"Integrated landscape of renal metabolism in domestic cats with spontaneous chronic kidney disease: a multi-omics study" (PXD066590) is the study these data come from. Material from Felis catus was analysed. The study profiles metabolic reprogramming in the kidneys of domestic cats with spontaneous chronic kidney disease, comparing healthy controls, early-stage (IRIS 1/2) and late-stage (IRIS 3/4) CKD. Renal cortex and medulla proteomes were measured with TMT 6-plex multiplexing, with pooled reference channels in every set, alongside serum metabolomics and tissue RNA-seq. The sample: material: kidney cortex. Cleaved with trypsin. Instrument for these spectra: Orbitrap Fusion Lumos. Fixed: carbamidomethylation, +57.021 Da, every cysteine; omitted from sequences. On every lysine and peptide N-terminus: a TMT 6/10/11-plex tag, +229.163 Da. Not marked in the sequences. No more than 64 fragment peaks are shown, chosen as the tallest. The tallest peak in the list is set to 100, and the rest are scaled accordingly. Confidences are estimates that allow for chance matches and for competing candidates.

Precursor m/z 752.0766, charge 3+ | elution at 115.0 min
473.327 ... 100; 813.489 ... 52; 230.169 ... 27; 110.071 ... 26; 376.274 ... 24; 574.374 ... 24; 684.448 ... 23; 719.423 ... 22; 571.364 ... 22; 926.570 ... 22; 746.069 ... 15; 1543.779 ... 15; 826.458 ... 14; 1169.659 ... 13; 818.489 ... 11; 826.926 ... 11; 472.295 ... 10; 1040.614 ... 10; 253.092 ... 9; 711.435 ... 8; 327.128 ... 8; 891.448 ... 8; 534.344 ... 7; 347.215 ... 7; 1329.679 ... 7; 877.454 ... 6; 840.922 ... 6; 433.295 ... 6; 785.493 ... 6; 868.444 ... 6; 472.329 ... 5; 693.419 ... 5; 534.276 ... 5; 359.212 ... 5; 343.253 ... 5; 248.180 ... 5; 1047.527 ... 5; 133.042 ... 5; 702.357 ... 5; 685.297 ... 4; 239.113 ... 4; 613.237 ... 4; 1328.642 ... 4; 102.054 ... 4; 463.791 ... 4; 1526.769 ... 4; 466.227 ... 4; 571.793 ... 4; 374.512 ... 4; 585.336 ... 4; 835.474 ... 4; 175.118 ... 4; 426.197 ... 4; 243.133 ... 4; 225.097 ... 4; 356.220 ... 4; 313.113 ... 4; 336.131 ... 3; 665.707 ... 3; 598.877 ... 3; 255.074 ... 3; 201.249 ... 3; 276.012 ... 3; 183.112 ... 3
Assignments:
ion	m/z
y1 +K	376.27
y2 +P	473.33
y3 +T	574.37
y4 +H	711.44
y4 2+	356.22
y5 +D	826.46
y9	1328.64
b1 +L	343.25
b2 +E	472.30
b3 +V	571.36
b4 +L	684.45
b5 +E	813.49
b6 +L	926.57
b7 +N	1040.61
b8 +E	1169.66
b9 +C	1329.68
b11 +VD	1543.78
b12 2+ +H	840.92
b13 2+ +T	891.45
y4-H2O	693.42
y4-H2O 2+	347.22
y7-H2O 2+	534.28
b11-NH3	1526.77
a5	785.49
parent-H2O 3+	746.07
int. DH-CO	225.10
int. HT	239.11
int. LE	243.13
int. DH	253.09
E immonium	102.05
H immonium	110.07
C(cam) immonium	133.04
whole tag	230.17
Rank 1: LEVLELNECVDHTPK (confident, 99%)
PTMs: only the fixed ones | Theoretical neutral mass: 2253.2081 Da | Cleavages seen: 14 of 14 | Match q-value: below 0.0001 | From protein: Glutathione-dependent dehydroascorbate reductase (GSTO1, A0ABI7VZF3) | Location: 292-306 | Protein's organism: Felis catus | Observed mass: 2253.208 Da | Order not fixed by the main ion series: none